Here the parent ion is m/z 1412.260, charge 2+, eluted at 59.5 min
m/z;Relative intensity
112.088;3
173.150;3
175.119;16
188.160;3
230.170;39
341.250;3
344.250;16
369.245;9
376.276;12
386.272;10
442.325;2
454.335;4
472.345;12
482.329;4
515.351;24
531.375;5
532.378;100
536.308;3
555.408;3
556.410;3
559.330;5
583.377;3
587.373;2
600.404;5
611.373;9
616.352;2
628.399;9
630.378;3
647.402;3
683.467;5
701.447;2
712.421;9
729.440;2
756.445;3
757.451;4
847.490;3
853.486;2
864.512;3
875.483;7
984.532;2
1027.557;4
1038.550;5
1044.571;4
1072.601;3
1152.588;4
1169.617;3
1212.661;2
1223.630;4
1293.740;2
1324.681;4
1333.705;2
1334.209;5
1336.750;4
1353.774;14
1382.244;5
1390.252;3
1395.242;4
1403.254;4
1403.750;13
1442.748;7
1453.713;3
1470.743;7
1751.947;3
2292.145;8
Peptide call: (+229.16)-RLETYYNATEPVISFYDK(+229.16)R [99%]
Theoretical neutral mass: 2822.5009 Da; Explained intensity: 69%; Cleavages seen: 9 of 18; From protein: Adenylate kinase isoenzyme 1 (Ak1, Q9R0Y5); Position in protein: 149-167; Stretches of unproven order: L2-E3, Y5-N7, A8-E10, P11-I13, S14-Y16
Peak labels: y1 at 175.12, y2 at 532.38, y3 at 647.40, y6 at 1044.57, y9 at 1353.77, b1 at 386.27, b3 at 628.40, b4 at 729.44, b7 at 1169.62, b10 at 1470.74, b17 at 2292.15, y2-NH3 at 515.35, y3-NH3 at 630.38, y9-NH3 at 1336.75, b2-NH3 at 482.33, b3-NH3 at 611.37, b4-NH3 at 712.42, b5-NH3 at 875.48, b6-NH3 at 1038.55, b7-NH3 at 1152.59, b8-NH3 at 1223.63, b9-NH3 at 1324.68, b10-NH3 at 1453.71, a3 at 600.40, a4 at 701.45, a10 at 1442.75, p-H2O(2+) at 1403.25, p-NH3(2+) at 1403.75, immonium R-NH3 at 112.09, intact tag at 230.17

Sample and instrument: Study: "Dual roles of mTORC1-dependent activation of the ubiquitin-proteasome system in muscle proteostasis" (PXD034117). The sample derives from Mus musculus. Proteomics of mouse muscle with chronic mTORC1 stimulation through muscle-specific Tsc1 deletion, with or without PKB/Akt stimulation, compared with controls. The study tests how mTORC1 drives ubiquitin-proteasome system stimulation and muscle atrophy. Recorded for this sample: material: skeletal muscle. Digestion of the proteins employed trypsin. Which instrument? Q Exactive HF.